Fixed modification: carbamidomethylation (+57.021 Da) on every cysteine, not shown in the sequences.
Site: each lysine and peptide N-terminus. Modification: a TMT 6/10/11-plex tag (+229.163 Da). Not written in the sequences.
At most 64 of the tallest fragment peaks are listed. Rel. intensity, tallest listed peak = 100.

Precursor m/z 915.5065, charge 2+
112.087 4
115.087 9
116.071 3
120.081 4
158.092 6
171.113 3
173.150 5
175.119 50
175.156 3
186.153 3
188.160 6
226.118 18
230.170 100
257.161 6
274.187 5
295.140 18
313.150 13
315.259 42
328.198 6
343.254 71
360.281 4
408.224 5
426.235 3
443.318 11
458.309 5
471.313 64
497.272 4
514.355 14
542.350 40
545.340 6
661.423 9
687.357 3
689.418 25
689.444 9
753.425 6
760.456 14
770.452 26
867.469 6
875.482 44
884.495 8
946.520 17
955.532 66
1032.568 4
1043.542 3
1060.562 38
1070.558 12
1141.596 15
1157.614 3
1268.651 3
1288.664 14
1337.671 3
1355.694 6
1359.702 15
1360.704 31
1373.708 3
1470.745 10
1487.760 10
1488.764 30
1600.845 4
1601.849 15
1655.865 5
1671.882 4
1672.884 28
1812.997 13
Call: LQAFADANPQSIAVR (prob. 99%)
Chemical formula: C78[13C]4H133N22[15N]O24
Calculated monoisotopic mass: 1828.9998 Da
Precursor error: -0.8 ppm
Share of listed intensity explained: 81%
Bonds covered: 13 of 14
Precursor neutral mass: 1828.998 Da
Stretches of unproven order: I12-A13
Fragment annotation: R-NH3 immonium at 112.087; F immonium at 120.081; y1-NH3 at 158.092; int(AV) at 171.113; y1 at 175.119; int(PQ) at 226.118; whole tag at 230.170; y2-NH3 at 257.161; y2 at 274.187; int(PQS-H2O) at 295.140; int(PQS) at 313.150; a1 at 315.259; y3-NH3 at 328.198; b1 at 343.254; int(PQSI) at 426.235; a2 at 443.318; y4 at 458.309; b2 at 471.313; int(PQSIA) at 497.272; a3 at 514.355; b3 at 542.350; y5 at 545.340; a4 at 661.423; b4 at 689.418; y7-NH3 at 753.425; b5 at 760.456; y7 at 770.452; y8-NH3 at 867.469; b6 at 875.482; y8 at 884.495; b7 at 946.520; y9 at 955.532; a8 at 1032.568; b8-NH3 at 1043.542; b8 at 1060.562; y10 at 1070.558; y11 at 1141.596; b9 at 1157.614; b10-NH3 at 1268.651; y12 at 1288.664; y13 at 1359.702; y14-NH3 at 1470.745; y14 at 1487.760

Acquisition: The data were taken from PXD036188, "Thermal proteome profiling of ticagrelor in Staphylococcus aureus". Derived from Staphylococcus aureus. Two-dimensional thermal proteome profiling (temperature and ticagrelor concentration) was used to find proteins whose stability or abundance changes when Staphylococcus aureus lysate or live cells are exposed to the antiplatelet drug ticagrelor. This was part of a study of drug combinations in Gram-positive bacteria, where ticagrelor synergised with cationic antibiotics. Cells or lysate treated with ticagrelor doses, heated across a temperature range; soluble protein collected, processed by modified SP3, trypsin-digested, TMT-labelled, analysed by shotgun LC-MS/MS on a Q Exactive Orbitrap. Experimental condition: tmt mix: ticagrelor doses and temperatures (2D thermal proteome profiling). enzyme=trypsin. The peptides were measured on Q Exactive.